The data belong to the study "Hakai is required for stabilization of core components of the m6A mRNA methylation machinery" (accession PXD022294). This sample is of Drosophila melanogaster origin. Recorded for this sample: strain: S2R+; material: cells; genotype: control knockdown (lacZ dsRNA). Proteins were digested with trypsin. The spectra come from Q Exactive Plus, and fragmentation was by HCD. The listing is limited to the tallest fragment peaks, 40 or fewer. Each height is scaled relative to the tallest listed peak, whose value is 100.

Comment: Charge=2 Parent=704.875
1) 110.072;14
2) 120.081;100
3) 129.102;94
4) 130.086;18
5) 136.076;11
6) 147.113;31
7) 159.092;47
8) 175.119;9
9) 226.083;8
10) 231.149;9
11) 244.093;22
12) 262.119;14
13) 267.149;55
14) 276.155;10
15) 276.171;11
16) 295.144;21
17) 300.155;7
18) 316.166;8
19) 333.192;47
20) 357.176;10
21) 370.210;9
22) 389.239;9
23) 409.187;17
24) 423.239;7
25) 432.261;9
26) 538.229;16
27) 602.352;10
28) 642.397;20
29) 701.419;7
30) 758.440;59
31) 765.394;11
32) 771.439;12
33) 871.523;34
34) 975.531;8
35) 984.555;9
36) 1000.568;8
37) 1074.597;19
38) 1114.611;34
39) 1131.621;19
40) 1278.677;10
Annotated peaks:
ion	m/z
y1+	147.11
y2+	276.16
y3+	389.24
y5+	602.35
y6+	701.42
y7+	758.44
y8+	871.52
y9+	1000.57
y10+	1114.61
b2+	295.14
b3+	409.19
b4+	538.23
y1-H2O+	129.10
y1-NH3+	130.09
a2+	267.15
internal NE-H2O	226.08
internal NE	244.09
internal FN	262.12
internal EIG	300.16
internal NEI	357.18
internal GVNV	370.21
Imm-F	120.08
Peptide matches: {"FFNEIGVNVLEK": 0.99}
PTMs: none | Formula: C66H101N15O19 | Theoretical neutral mass: 1407.7398 Da | Stretches of unproven order: N8-V9
Probably co-isolated: KFFNVEPLVWK, charge 2, m/z 703.90; its peaks: b2+ 276.17, y2+ 333.19, b3+ 423.24, y3+ 432.26, y5+ 642.40, b6+ 765.39, y6+ 771.44, b8+ 975.53, y8+ 984.56, b9+ 1074.60, y9+ 1131.62